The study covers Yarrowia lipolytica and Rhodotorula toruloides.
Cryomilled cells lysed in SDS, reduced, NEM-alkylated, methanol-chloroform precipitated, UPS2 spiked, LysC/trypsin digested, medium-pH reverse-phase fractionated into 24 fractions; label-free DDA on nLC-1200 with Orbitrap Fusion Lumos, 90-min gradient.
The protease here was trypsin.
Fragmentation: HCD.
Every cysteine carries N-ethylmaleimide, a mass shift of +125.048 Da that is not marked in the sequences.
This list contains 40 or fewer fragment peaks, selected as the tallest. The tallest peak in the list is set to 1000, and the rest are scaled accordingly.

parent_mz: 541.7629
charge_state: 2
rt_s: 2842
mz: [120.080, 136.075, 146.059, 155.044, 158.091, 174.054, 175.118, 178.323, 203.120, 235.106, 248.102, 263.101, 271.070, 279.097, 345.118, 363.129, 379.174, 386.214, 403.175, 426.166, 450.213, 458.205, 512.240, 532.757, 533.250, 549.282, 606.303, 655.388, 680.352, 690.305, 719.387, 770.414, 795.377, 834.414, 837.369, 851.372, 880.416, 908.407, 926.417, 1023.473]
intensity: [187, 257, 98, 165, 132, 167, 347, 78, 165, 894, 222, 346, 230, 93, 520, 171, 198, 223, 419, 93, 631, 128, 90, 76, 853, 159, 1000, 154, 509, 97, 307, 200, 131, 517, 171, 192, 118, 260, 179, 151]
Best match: RMDWTFAR
Confidence in the match: 0.99
Not ruled out: nothing close
Modifications: none
Molecular formula: C48H71N15O12S
Precursor error: -1.4 ppm
Bond coverage: 6 of 7
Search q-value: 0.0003
Neutral mass: 1081.511 Da
Order not fixed by the main ion series: W4-T5
Assigned peaks: 175.118 y1; 680.352 y5; 795.377 y6; 926.417 y7; 403.175 b3; 690.305 b5; 837.369 b6; 908.407 b7; 158.091 y1-17; 880.416 a7; 532.757 precursor-18^2; 533.250 precursor-17^2; 120.080 imm. F